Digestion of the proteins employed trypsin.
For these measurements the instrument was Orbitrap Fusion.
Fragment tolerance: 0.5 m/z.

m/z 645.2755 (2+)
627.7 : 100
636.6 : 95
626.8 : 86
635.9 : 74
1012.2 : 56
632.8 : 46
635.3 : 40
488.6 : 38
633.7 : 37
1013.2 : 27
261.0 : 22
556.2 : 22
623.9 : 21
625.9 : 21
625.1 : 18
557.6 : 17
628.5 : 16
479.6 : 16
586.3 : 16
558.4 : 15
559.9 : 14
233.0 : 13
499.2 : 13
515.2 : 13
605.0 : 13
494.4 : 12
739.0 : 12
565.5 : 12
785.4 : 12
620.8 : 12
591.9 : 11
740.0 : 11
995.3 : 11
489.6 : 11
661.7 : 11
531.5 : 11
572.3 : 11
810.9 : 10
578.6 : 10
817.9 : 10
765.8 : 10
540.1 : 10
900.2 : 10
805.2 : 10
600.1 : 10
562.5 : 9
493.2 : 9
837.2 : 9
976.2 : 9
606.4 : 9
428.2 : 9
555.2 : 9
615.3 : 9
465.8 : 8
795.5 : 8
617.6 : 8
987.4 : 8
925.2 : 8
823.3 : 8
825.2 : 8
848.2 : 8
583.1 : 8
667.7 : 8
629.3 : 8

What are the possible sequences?
YNSWDYAENK, firm, 99%

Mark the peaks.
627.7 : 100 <unassigned>
636.6 : 95 <unassigned>
626.8 : 86 <unassigned>
635.9 : 74 <parent-H2O^2+>
1012.2 : 56 <y8>
632.8 : 46 <unassigned>
635.3 : 40 <unassigned>
488.6 : 38 <unassigned>
633.7 : 37 <unassigned>
1013.2 : 27 <y8 isotope>
261.0 : 22 <y2>
556.2 : 22 <unassigned>
623.9 : 21 <unassigned>
625.9 : 21 <unassigned>
625.1 : 18 <unassigned>
557.6 : 17 <unassigned>
628.5 : 16 <unassigned>
479.6 : 16 <unassigned>
586.3 : 16 <unassigned>
558.4 : 15 <unassigned>
559.9 : 14 <unassigned>
233.0 : 13 <unassigned>
499.2 : 13 <unassigned>
515.2 : 13 <unassigned>
605.0 : 13 <unassigned>
494.4 : 12 <unassigned>
739.0 : 12 <unassigned>
565.5 : 12 <unassigned>
785.4 : 12 <unassigned>
620.8 : 12 <unassigned>
591.9 : 11 <unassigned>
740.0 : 11 <unassigned>
995.3 : 11 <unassigned>
489.6 : 11 <unassigned>
661.7 : 11 <unassigned>
531.5 : 11 <unassigned>
572.3 : 11 <unassigned>
810.9 : 10 <unassigned>
578.6 : 10 <unassigned>
817.9 : 10 <unassigned>
765.8 : 10 <unassigned>
540.1 : 10 <unassigned>
900.2 : 10 <b7>
805.2 : 10 <unassigned>
600.1 : 10 <unassigned>
562.5 : 9 <unassigned>
493.2 : 9 <unassigned>
837.2 : 9 <unassigned>
976.2 : 9 <unassigned>
606.4 : 9 <unassigned>
428.2 : 9 <unassigned>
555.2 : 9 <unassigned>
615.3 : 9 <unassigned>
465.8 : 8 <unassigned>
795.5 : 8 <unassigned>
617.6 : 8 <unassigned>
987.4 : 8 <unassigned>
925.2 : 8 <y7>
823.3 : 8 <unassigned>
825.2 : 8 <unassigned>
848.2 : 8 <unassigned>
583.1 : 8 <unassigned>
667.7 : 8 <unassigned>
629.3 : 8 <unassigned>

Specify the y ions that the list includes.
y2, y7 and y8.

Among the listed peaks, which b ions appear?
b7.

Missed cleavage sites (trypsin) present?
It has none.